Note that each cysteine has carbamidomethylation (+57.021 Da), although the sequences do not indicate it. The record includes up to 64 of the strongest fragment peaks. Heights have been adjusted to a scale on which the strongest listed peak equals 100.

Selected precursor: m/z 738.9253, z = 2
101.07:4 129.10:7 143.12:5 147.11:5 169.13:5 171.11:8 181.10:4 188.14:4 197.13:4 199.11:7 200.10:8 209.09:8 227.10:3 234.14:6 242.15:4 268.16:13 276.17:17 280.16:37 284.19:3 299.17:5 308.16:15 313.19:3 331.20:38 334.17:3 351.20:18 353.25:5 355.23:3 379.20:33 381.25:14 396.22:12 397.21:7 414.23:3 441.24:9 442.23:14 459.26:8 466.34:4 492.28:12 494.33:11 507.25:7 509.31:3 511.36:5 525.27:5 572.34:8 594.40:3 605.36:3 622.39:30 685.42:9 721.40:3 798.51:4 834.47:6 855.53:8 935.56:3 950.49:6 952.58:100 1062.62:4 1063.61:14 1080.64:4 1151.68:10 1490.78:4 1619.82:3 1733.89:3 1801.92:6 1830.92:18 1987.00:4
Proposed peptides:
1. EPVAQPGLLLQPSK (prob. 99%)
PTMs: none
Elemental formula: C67H113N17O20
Precursor mass error: +0.9 ppm
Explained intensity: 73%
Neutral mass: 1475.836 Da
Labelled peaks:
mz,ion
101.07,Imm-Q
129.10,y1-H2O
143.12,int(VA-CO)
147.11,y1
169.13,int(PV-CO)
171.11,int(VA)
197.13,int(PV)
199.11,a2
200.10,int(AQ)
209.09,b2-H2O
227.10,b2
234.14,y2
242.15,int(LQ)
268.16,int(PVA)
299.17,int(VAQ)
308.16,b3-H2O
313.19,y3-H2O
331.20,y3
355.23,int(LLQ)
379.20,b4-H2O
381.25,int(PGLL)
396.22,int(PVAQ)
397.21,b4
441.24,y4-H2O
442.23,y4-NH3
459.26,y4
494.33,int(PGLLL)
507.25,b5-H2O
525.27,b5
572.34,y5
622.39,int(PGLLLQ)
685.42,y6
798.51,y7
855.53,y8
935.56,y9-NH3
952.58,y9
1062.62,y10-H2O
1063.61,y10-NH3
1080.64,y10
1151.68,y11

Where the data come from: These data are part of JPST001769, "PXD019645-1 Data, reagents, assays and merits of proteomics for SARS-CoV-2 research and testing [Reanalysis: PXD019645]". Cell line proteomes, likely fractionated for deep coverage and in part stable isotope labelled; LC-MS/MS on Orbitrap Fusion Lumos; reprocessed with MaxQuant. Cleaved with trypsin. The mass spectrometer used for acquisition was Orbitrap Fusion Lumos.